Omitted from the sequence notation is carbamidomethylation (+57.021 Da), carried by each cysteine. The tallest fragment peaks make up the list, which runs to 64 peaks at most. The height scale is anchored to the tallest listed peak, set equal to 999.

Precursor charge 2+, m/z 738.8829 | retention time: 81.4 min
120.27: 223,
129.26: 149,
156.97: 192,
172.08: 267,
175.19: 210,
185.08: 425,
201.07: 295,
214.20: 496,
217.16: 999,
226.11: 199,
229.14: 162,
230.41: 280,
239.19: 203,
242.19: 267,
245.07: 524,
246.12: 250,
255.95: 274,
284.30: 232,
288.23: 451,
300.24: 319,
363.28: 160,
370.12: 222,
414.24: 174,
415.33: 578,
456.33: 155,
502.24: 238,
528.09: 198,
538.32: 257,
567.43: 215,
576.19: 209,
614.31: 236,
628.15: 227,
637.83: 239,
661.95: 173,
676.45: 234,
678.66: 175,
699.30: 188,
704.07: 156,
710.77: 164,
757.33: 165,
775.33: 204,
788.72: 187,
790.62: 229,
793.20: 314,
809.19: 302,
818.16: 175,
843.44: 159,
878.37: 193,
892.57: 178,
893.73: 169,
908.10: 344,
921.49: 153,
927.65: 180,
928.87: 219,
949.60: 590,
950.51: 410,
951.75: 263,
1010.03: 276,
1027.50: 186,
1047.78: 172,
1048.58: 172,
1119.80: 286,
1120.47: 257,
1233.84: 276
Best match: MILGIGTDLCDIR
Match confidence: very high
Theoretical neutral mass: 1475.7476 Da; Backbone bonds with an ion: 8 of 12; Organism: Methylorubrum extorquens; Precursor neutral mass: 1475.751 Da; Order taken from the database: M1-I2, T7-D8, L9-D11
Fragment assignments: 175.19 y1, 217.16 a2, 245.07 b2, 288.23 y2, 415.33 b4, 567.43 b6-H2O, 676.45 y5, 892.57 y7, 949.60 y8, 950.51 y8 M+1, 1119.80 y10

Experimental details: The sample originates from Methylorubrum extorquens PA1. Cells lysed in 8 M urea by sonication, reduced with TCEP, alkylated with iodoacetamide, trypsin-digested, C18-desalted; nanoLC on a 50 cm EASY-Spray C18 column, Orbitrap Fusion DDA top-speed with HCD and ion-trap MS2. Conditions of this sample: strain: PA1; material: bacterial cells. Digestion of the proteins employed trypsin. Mass spectrometer: Orbitrap Fusion. Fragmentation method: HCD. The fragment scans are low resolution (about ±0.5 m/z).